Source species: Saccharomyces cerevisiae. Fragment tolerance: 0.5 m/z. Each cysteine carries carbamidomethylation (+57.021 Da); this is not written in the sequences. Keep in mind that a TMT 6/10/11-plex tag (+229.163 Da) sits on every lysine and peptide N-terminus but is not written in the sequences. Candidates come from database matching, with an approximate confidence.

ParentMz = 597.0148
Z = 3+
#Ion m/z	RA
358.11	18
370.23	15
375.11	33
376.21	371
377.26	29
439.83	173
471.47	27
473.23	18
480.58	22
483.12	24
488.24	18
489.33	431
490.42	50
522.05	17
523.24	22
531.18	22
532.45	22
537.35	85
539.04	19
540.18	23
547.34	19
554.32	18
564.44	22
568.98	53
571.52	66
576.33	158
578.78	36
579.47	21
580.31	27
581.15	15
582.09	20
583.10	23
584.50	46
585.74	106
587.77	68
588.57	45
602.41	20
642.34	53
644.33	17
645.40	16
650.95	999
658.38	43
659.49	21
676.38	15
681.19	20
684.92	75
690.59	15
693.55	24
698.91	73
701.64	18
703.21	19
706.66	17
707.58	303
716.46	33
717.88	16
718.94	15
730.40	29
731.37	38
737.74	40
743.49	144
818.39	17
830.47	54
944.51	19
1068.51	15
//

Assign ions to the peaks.
* 376.21 = y1
* 489.33 = y2
* 602.41 = y3
* 716.46 = y4
* 731.37 = b4
* 830.47 = b5
* 944.51 = b6
* 537.35 = b7(2+)
* 650.95 = b9(2+)
* 707.58 = b10(2+)
* 585.74 = b8-H2O(2+) or b8-NH3(2+)
* 377.26 = y1 isotope
* 490.42 = y2 isotope

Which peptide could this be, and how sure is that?
DLLCVNENLIK (99%)

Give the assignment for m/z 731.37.
m/z 731.37 = b4; the first 4 residues (DLLC), charge 1+.

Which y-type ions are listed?
y1, y2, y3 and y4.

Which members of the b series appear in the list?
b4, b5, b6, b7, b9 and b10.

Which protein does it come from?
Bud site selection protein 3 (BUD3, P25558), residues 728 to 738.